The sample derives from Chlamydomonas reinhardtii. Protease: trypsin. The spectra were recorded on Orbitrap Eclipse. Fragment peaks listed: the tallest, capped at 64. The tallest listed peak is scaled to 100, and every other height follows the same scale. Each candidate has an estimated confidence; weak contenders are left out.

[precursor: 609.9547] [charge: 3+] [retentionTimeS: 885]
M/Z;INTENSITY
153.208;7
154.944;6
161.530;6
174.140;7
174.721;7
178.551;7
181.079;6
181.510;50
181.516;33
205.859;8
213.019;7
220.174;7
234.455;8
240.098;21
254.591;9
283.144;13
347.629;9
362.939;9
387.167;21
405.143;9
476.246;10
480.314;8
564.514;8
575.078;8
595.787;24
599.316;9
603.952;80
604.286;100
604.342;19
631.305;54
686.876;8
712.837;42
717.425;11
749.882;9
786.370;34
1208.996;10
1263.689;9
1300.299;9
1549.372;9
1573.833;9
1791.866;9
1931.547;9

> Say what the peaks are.
476.246 y4
604.342 y5 +K
717.425 y6 +I
595.787 y10++
631.305 y11++ +A
712.837 y12++ +Y
786.370 y13++ +F
240.098 b2-NH3
387.167 b3-NH3
603.952 prec-H2O+++
604.286 prec-H2O+++ iso1

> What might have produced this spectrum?
QQFYADNEDIKEATR (almost certain, 99%)

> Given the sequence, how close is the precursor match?
By calculation the m/z is 609.9551, which means an error of -0.7 ppm.

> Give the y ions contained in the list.
y4, y5, y6, y10, y11, y12 and y13.

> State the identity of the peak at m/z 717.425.
m/z 717.425 is identified as y6, representing the last 6 residues (IKEATR), charge 1+.